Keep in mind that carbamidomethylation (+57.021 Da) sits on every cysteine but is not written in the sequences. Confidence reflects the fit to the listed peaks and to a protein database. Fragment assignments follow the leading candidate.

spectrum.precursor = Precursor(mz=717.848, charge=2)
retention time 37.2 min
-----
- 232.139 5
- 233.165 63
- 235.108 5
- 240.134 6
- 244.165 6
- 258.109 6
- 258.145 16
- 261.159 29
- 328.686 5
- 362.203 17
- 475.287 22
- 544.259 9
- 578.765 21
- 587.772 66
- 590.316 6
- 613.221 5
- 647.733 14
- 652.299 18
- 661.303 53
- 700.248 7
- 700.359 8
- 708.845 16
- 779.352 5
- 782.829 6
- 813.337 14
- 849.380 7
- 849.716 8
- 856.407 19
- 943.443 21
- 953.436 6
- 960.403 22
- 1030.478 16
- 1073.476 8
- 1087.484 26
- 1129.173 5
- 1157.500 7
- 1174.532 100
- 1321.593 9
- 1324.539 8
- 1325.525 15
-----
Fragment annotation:
362.203  y3 +SQK
475.287  y4 +L
590.316  y5 +D
856.407  y7 +HQ(deam)
943.443  y8 +S
1030.478  y9 +S
1087.484  y10 +G
544.259  y10^2
1174.532  y11 +S
587.772  y11^2
1321.593  y12 +F
661.303  y12^2
261.159  b2 +IF
960.403  b9
1073.476  b10 +L
258.145  y2-NH3
1157.500  y11-NH3
578.765  y11-H2O^2
652.299  y12-H2O^2
233.165  a2
708.845  parent-H2O^2
235.108  int FS
Peptide: IFSGSSHQ(deam)DLSQK 99%
Modifications: deamidation on Q8 | Chemical formula: C61H95N17O23 | Monoisotopic mass: 1433.6787 Da | Intensity explained: 81% | Bond coverage: 9 of 12 | Residues whose order the peaks leave open: H7-Q8, S11-K13

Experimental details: Source organism: Homo sapiens. The digest was prepared with trypsin. Fragmentation was done with HCD.